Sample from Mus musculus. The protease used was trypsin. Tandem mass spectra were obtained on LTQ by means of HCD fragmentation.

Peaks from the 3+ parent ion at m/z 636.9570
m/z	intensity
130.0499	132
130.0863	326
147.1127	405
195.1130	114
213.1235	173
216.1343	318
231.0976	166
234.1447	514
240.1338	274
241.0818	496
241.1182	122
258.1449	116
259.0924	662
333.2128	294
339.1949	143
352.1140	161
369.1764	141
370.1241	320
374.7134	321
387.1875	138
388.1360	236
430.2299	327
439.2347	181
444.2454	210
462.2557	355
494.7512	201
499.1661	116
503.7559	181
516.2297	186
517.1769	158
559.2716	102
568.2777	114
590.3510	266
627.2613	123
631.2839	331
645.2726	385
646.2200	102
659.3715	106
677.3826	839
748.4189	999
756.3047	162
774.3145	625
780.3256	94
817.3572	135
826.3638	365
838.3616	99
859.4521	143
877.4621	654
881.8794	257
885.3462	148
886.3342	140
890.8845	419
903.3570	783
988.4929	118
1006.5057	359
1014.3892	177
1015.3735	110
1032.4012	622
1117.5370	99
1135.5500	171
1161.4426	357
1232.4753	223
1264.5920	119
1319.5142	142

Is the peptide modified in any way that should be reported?
No, none.

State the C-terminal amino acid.
It is lysine (K).

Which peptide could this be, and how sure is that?
KEEEEEEEEASKEVSK (confidence 0.99)

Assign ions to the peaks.
y1 +K: 147.1127
y2 +S: 234.1447
y3 +V: 333.2128
y4 +E: 462.2557
y5 +K: 590.3510
y6 +S: 677.3826
y6(2+): 339.1949
y7 +A: 748.4189
y7(2+): 374.7134
y8 +E: 877.4621
y8(2+): 439.2347
y9 +E: 1006.5057
y9(2+): 503.7559
y10 +E: 1135.5500
y10(2+): 568.2777
y11 +E: 1264.5920
y14(2+) +EEE: 826.3638
y15(2+) +E: 890.8845
b2 +KE: 258.1449
b3 +E: 387.1875
b4 +E: 516.2297
b5 +E: 645.2726
b6 +E: 774.3145
b7 +E: 903.3570
b8 +E: 1032.4012
b9 +E: 1161.4426
b10 +A: 1232.4753
b11 +S: 1319.5142
b14(2+) +KEV: 838.3616
b15(2+) +S: 881.8794
y1-NH3: 130.0863
y2-H2O: 216.1343
y4-H2O: 444.2454
y6-H2O: 659.3715
y8-H2O: 859.4521
y8-H2O(2+): 430.2299
y9-H2O: 988.4929
y9-H2O(2+): 494.7512
y10-H2O: 1117.5370
y10-H2O(2+): 559.2716
y14-H2O(2+): 817.3572
b2-H2O: 240.1338
b2-NH3: 241.1182
b3-H2O: 369.1764
b5-H2O: 627.2613
b6-H2O: 756.3047
b7-H2O: 885.3462
b7-NH3: 886.3342
b8-H2O: 1014.3892
b8-NH3: 1015.3735
parent-NH3(3+): 631.2839
internal EE-CO: 231.0976
internal EE-H2O: 241.0818
internal EE: 259.0924
internal EEE-H2O: 370.1241
internal EEE: 388.1360
internal EEEE: 517.1769

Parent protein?
Alpha-internexin (Ina, P46660), residues 448 to 463.